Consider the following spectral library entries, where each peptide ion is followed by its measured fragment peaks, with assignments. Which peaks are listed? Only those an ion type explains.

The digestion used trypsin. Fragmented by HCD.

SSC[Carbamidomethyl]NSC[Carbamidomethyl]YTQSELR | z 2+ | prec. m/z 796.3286
[896.448, 100] <y7>
[733.383, 97] <y6>
[1143.511, 96] <y9>
[1056.475, 75] <y8>
[504.277, 67] <y4>
[133.043, 66] <imm. C(cam)>
[1257.552, 60] <y10>
[632.336, 49] <y5>
[288.203, 39] <y2>
[175.119, 35] <y1>
[317.092, 33] <b3-H2O>
[362.113, 30] <int. SC[Carbamidomethyl]N>
[275.081, 28] <int. C[Carbamidomethyl]N>
[335.102, 20] <b3>
[1240.529, 15] <y10-NH3>
[136.075, 14] <imm. Y>
[175.071, 11] <b2>
[147.076, 9] <a2>
[157.061, 7] <b2-H2O>
Estimated probability: 99%

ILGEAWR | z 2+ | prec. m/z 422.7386
[86.097, 100] <imm. L/I>
[618.300, 37] <y5>
[199.181, 26] <a2>
[731.384, 14] <y6>
[175.119, 8] <y1>
[432.236, 6] <y3>
[227.176, 4] <b2>
[159.092, 4] <imm. W>
[344.172, 3] <y2-NH3>
[158.093, 2] <y1-NH3>
[561.279, 2] <y4>
[187.072, 1] <int. GE>
[102.056, 1] <imm. E>
[415.211, 1] <y3-NH3>
[601.279, 1] <y5-NH3>
[84.045, 1] <imm. E-H2O>
[258.125, 1] <int. AW>
Estimated probability: 99%

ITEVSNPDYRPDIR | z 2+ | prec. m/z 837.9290
[288.203, 100] <y2>
[1387.653, 53] <b12>
[175.119, 15] <y1>
[819.448, 14] <y6>
[532.253, 12] <int. PDYR>
[326.171, 9] <b3-H2O>
[1014.499, 7] <y8-NH3>
[500.283, 6] <y4>
[829.421, 5] <precursor-NH3++>
[197.129, 5] <b2-H2O>
[1215.588, 5] <y10-NH3>
[666.339, 5] <y11++>
[344.183, 4] <b3>
[271.178, 4] <y2-NH3>
[828.919, 4] <precursor-H2O++>
[215.140, 4] <b2>
[802.422, 4] <y6-NH3>
[1175.574, 3] <b10>
[231.098, 3] <int. TE>
[213.087, 3] <int. PD>
[1031.531, 2] <y8>
[626.314, 2] <b6-H2O>
[856.405, 2] <b8>
[1500.728, 2] <b13>
[917.456, 2] <y7-NH3>
[1232.616, 2] <y10>
[1369.644, 2] <b12-H2O>
[158.092, 2] <y1-NH3>
[187.144, 2] <a2>
[136.076, 2] <imm. Y>
[516.262, 2] <y8++>
[530.281, 1] <b5>
Estimated probability: 99%

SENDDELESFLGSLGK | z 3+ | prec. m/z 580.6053
[120.081, 100] <imm. F>
[461.273, 65] <y5>
[574.357, 47] <y6>
[808.456, 30] <y8>
[204.134, 28] <y2>
[129.103, 20] <y1-H2O>
[147.113, 19] <y1>
[217.082, 19] <b2>
[189.087, 17] <a2>
[721.426, 16] <y7>
[690.222, 16] <b6>
[317.218, 14] <y3>
[937.497, 13] <y9>
[201.124, 12] <int. SL>
[230.077, 11] <int. ND>
[446.151, 9] <b4>
[130.087, 9] <y1-NH3>
[672.208, 9] <b6-H2O>
[474.145, 9] <int. ENDD>
[258.145, 9] <int. LGS>
[345.105, 8] <int. NDD>
[244.093, 8] <int. EN>
[919.488, 8] <y9-H2O>
Estimated probability: 99%

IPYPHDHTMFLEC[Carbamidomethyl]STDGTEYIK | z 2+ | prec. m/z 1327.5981
[1141.502, 100] <y19++ iso1>
[710.371, 82] <y6>
[1140.995, 60] <y19++>
[350.146, 43] <int. PHD>
[723.345, 37] <b6>
[423.262, 35] <y3>
[1271.065, 34] <y21++>
[1931.848, 31] <y16>
[1107.466, 29] <b19-H2O++>
[1318.597, 27] <precursor-H2O++>
[1132.494, 26] <y19-NH3++>
[211.144, 25] <b2>
[1481.675, 24] <b12>
[1415.635, 23] <y12>
[552.303, 23] <y4>
[1352.639, 22] <b11>
[235.120, 22] <int. PH>
[1303.546, 20] <y11 iso1>
[260.197, 19] <y2>
[1173.510, 17] <y10>
[183.149, 17] <a2>
[860.402, 15] <b7>
[1302.554, 14] <y11>
[1254.533, 13] <b21++>
[961.464, 13] <b8>
[495.234, 13] <int. PYPH>
[261.125, 12] <int. PY>
Estimated probability: 99%

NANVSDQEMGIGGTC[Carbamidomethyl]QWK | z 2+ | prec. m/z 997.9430
[836.372, 100] <y7>
[186.088, 59] <b2>
[300.130, 49] <b3>
[1006.483, 48] <y9>
[1596.677, 45] <y14>
[399.199, 27] <b4>
[1137.519, 25] <y10>
[779.348, 22] <y6>
[333.194, 16] <y2>
[621.283, 15] <y4>
[949.460, 15] <y8>
[186.125, 14] <int. NV-CO>
[1266.572, 14] <y11>
[1509.660, 13] <y13>
[169.061, 12] <b2-NH3>
[272.136, 11] <a3>
[158.093, 10] <a2>
[283.103, 9] <b3-NH3>
[289.098, 9] <int. C[Carbamidomethyl]Q>
[444.229, 9] <y3-NH3>
[1696.742, 8] <y15 iso1>
[214.119, 8] <int. NV>
[147.113, 8] <y1>
[1695.752, 7] <y15>
[722.327, 6] <y5>
[841.334, 6] <b8-NH3>
[443.240, 6] <y3-H2O>
[486.237, 6] <b5>
[282.120, 5] <b3-H2O>
[168.078, 5] <b2-H2O>
[601.259, 4] <b6>
[159.093, 4] <imm. W>
Estimated probability: 99%